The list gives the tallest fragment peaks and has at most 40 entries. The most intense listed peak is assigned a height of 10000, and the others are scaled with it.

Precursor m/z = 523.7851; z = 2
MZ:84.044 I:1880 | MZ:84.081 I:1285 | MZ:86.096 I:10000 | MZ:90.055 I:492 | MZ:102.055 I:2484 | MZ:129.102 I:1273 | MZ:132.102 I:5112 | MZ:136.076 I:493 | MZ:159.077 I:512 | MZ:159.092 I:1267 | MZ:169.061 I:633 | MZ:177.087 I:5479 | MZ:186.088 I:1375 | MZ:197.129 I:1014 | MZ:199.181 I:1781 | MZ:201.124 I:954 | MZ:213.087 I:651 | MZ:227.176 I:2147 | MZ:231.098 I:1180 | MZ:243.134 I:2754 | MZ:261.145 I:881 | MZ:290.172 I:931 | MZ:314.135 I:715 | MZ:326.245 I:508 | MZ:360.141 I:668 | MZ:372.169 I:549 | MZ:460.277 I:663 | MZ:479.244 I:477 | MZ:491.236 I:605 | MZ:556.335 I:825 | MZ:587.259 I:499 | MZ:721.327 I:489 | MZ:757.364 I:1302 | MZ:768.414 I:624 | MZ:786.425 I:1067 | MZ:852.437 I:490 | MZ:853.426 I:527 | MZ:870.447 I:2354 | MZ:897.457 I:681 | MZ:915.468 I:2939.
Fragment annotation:
L/I immonium 86.10
y_1 132.10
b_8 915.47
y_2-H2O 243.13
E immonium 102.06
b_2 227.18
E-H2O immonium 84.04
a_2 199.18
int TE 231.10
b_7 786.43
int VT 201.12
y_2 261.15
b_5 556.34
b_8-H2O 897.46
int ETE 360.14
int TE-H2O 213.09
b_7-H2O 768.41
y_4 491.24
b_3 326.25
y_6 721.33
Putative IDs:
1. ILVTETEEL 99%
Error: +1.3 ppm; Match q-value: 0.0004; Taxon: Homo sapiens; Observed mass: 1045.556 Da

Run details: The sample was taken from Homo sapiens. The sample: run type: fraction series; strain: SK-N-MC expressing HLA-A*02:01; material: cells; health: Ewing sarcoma; treatment: interferon gamma; dose: 100 IU/mL; time: 24 h; extract: HLA class I peptides (bb7.2 immunoprecipitation); fraction: 10. Protease: none. Note that the data were acquired on Orbitrap Fusion with HCD fragmentation.